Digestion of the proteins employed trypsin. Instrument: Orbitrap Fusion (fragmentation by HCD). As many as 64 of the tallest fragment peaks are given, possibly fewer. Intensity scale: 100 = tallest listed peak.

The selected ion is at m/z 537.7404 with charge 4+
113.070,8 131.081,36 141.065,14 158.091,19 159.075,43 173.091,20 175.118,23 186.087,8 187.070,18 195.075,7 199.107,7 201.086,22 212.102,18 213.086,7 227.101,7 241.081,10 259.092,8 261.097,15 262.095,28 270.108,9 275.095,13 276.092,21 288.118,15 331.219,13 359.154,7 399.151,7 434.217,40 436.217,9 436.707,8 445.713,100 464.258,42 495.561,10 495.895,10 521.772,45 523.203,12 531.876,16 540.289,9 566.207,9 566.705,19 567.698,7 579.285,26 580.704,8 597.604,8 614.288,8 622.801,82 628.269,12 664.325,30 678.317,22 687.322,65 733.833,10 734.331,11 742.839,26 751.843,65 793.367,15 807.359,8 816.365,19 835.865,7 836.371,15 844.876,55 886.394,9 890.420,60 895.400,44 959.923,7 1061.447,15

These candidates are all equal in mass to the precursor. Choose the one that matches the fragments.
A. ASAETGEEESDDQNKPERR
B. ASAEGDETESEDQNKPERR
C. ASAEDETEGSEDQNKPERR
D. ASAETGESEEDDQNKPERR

Option A, ASAETGEEESDDQNKPERR.

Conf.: almost certain, 99%
Identified fragments: y1 (175.118), y2 (331.219), y7^2 (464.258), y8^2 (521.772), y9^2 (579.285), y10^2 (622.801), y11^2 (687.322), y12^2 (751.843), y13^2 (816.365), y14^2 (844.876), y15^2 (895.400), y16^2 (959.923), b2 (159.075), b4 (359.154), y1-NH3 (158.091), y4-NH3 (540.289), y10-NH3^2 (614.288), y11-H2O^2 (678.317), y12-H2O^2 (742.839), y13-H2O^2 (807.359), y14-H2O^2 (835.865), y15-H2O^2 (886.394), b2-H2O (141.065), b3-H2O (212.102), a2 (131.081), internal-AE-CO (173.091), internal-GE (187.070), internal-PE-CO (199.107), internal-AE (201.086), internal-PE (227.101), internal-EE-H2O (241.081), internal-EE (259.092), internal-SAE-H2O (270.108), internal-SAE (288.118)